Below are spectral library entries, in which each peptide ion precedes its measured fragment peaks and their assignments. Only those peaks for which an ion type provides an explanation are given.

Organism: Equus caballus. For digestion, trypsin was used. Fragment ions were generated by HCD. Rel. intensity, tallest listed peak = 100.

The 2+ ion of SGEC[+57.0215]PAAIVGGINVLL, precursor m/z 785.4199
145.061(22) (b2)
214.119(85) (internal VGG)
228.134(100) (internal GGI)
240.134(73) (internal PAA)
245.187(87) (y2)
274.103(69) (b3)
285.155(45) (internal GIN)
327.202(51) (internal INV)
329.125(35) (internal C[+57.0215]PA)
342.177(42) (internal GGIN)
353.218(64) (internal PAAI)
400.161(36) (internal C[+57.0215]PAA)
434.133(58) (b4)
452.287(22) (internal PAAIV)
655.249(57) (b7-H2O)
673.257(99) (b7)
768.326(23) (b8-H2O)
885.411(53) (b9)
999.446(88) (b11)
1226.563(20) (b13)
Probability: 0.99